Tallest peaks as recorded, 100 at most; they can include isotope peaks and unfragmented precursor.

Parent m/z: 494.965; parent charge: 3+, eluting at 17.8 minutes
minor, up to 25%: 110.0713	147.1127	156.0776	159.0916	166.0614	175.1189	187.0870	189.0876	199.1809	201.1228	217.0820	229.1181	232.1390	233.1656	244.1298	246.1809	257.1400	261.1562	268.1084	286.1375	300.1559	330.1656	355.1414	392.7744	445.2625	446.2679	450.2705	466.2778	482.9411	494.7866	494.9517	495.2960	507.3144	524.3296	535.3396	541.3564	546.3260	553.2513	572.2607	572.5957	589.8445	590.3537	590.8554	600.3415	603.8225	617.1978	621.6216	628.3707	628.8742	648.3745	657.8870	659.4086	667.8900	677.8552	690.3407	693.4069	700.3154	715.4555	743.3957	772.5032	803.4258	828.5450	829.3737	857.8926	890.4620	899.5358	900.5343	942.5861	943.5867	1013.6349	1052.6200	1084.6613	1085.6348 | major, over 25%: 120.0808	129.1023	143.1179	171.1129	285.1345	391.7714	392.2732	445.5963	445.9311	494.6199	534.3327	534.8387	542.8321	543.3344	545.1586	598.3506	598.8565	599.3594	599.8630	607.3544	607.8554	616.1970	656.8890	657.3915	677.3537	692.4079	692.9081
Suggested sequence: VAVEAANILRGKNK [99%]
PTMs: none
Species: Akkermansia muciniphila
Neutral mass: 1481.873 Da
Order not shown by the fragments: L9-K12
Assigned peaks:
129.1023,y1-H2O
143.1179,a2
147.1127,y1
171.1129,b2
244.1298,y2-NH3
261.1562,y2
300.1559,internal AVE
507.3144,y9++
542.8321,y10++
543.3344,y10++ M+1
598.3506,y11-H2O++
607.3544,y11++
607.8554,y11++ M+1
648.3745,y12-NH3++
656.8890,y12++
657.3915,y12++ M+1
657.8870,y12++ M+2
692.4079,y13++
692.9081,y13++ M+1
693.4069,y13++ M+2
715.4555,y6
828.5450,y7
942.5861,y8
943.5867,y8 M+1
1084.6613,y10

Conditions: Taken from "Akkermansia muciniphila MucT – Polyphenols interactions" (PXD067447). This one is from Akkermansia muciniphila ATCC BAA-835. Sample conditions: strain: MucT (ATCC BAA-835); material: cells; medium: basal medium; treatment: vehicle control; time: 21 h. The enzyme used for digestion was trypsin. Acquired on Orbitrap Exploris 480 with HCD.